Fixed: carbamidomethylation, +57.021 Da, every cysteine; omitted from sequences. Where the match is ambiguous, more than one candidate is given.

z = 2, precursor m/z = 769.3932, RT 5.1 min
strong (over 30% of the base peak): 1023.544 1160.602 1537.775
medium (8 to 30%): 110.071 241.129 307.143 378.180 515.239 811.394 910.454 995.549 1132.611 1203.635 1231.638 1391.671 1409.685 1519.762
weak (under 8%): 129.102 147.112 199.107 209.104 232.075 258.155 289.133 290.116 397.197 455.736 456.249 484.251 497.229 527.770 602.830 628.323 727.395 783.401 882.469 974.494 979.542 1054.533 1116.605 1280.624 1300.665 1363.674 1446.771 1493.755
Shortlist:
#1 TRPEPTEVLHACK (0.99)
Chemical formula: C65H108N20O21S
Monoisotopic mass: 1536.7719 Da
Matched intensity: 90%
Bond coverage: 8 of 12
Fragment matches: 147.112 = y1 | 307.143 = y2 | 378.180 = y3 | 515.239 = y4 | 628.323 = y5 | 727.395 = y6 | 1054.533 = y9 | 527.770 = y9++ | 1280.624 = y11 | 258.155 = b2 | 484.251 = b4 | 811.394 = b7 | 910.454 = b8 | 455.736 = b8++ | 1023.544 = b9 | 1160.602 = b10 | 1231.638 = b11 | 1391.671 = b12 | 129.102 = y1-H2O | 289.133 = y2-H2O | 290.116 = y2-NH3 | 497.229 = y4-H2O | 241.129 = b2-NH3 | 397.197 = b7-H2O++ | 783.401 = a7 | 882.469 = a8 | 995.549 = a9 | 1132.611 = a10 | 1363.674 = a12 | 1537.775 = p | 199.107 = internal PT | 209.104 = internal HA | 232.075 = internal AC | 110.071 = immonium H

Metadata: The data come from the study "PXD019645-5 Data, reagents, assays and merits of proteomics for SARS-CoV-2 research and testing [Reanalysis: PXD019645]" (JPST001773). Digested with trypsin. Mass spectrometer used: Orbitrap Fusion Lumos.